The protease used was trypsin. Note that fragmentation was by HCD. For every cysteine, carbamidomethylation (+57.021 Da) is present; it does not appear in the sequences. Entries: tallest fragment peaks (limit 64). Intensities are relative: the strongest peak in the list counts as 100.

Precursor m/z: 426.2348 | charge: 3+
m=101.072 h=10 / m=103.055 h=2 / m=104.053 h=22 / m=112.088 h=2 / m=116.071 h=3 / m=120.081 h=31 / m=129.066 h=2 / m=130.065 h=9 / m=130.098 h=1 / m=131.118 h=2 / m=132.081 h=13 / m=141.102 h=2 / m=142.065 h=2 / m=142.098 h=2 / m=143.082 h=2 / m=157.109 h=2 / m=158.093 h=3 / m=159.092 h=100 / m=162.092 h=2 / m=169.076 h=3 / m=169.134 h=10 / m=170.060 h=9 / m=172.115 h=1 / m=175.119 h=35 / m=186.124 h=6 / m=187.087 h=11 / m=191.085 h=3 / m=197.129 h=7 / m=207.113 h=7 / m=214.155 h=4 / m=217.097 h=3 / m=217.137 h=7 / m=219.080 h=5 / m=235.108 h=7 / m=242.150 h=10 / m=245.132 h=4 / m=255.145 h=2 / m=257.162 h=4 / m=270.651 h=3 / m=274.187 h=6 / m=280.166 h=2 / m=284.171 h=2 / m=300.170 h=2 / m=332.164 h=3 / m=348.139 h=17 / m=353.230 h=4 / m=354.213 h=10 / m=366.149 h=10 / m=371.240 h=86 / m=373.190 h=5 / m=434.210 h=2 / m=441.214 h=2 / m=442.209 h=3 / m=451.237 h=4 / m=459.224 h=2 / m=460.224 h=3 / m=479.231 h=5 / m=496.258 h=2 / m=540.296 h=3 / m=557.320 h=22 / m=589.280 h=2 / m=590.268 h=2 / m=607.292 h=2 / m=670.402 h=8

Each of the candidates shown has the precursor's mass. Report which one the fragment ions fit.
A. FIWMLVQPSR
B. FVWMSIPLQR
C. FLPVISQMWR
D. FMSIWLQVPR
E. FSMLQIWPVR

The answer is E.

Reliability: almost certain, 99%
Identified fragments: 175.119 -> y1; 274.187 -> y2; 371.240 -> y3; 186.124 -> y3++; 557.320 -> y4; 670.402 -> y5; 235.108 -> b2; 366.149 -> b3; 479.231 -> b4; 607.292 -> b5; 157.109 -> y1-H2O; 158.093 -> y1-NH3; 257.162 -> y2-NH3; 353.230 -> y3-H2O; 354.213 -> y3-NH3; 540.296 -> y4-NH3; 270.651 -> y4-NH3++; 217.097 -> b2-H2O; 348.139 -> b3-H2O; 589.280 -> b5-H2O; 590.268 -> b5-NH3; 207.113 -> a2; 451.237 -> a4; 169.134 -> internal-PV-CO; 191.085 -> internal-SM-CO; 197.129 -> internal-PV; 214.155 -> internal-LQ-CO; 217.137 -> internal-ML-CO; 219.080 -> internal-SM; 242.150 -> internal-LQ; 245.132 -> internal-ML; 300.170 -> internal-IW; 332.164 -> internal-SML; 373.190 -> internal-MLQ; 460.224 -> internal-SMLQ; 101.072 -> immonium Q; 104.053 -> immonium M; 112.088 -> immonium R-NH3; 120.081 -> immonium F; 159.092 -> immonium W